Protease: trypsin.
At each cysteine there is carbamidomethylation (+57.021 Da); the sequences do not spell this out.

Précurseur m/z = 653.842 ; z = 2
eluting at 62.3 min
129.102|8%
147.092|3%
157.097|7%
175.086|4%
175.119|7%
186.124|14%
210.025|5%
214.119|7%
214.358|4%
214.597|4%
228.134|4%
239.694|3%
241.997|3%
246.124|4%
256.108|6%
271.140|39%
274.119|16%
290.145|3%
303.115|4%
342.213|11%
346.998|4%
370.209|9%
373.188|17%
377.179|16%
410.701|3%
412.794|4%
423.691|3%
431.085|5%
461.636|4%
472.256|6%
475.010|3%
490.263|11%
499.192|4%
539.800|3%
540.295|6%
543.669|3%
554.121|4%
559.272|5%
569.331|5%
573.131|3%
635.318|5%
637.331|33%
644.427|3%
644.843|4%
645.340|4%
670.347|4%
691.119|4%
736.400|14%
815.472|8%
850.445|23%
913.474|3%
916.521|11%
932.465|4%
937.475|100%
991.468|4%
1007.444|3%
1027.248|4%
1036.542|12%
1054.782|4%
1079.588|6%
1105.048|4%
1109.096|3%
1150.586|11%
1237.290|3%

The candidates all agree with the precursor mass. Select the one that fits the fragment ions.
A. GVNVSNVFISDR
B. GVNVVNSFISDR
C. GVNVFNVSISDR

A, peptide GVNVSNVFISDR.

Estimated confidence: 99%
Fragment annotation: 937.475 -> y8, 271.140 -> b3, 637.331 -> y5, 850.445 -> y7, 377.179 -> y3, 186.124 -> int(VN-CO), 736.400 -> y6, 1036.542 -> y9, 1150.586 -> y10, 490.263 -> y4, 342.213 -> a4, 370.209 -> b4, 129.102 -> a2, 175.119 -> y1, 214.119 -> int(VN), 157.097 -> b2, 472.256 -> y4-H2O, 670.347 -> b7, 290.145 -> y2, 913.474 -> b9-NH3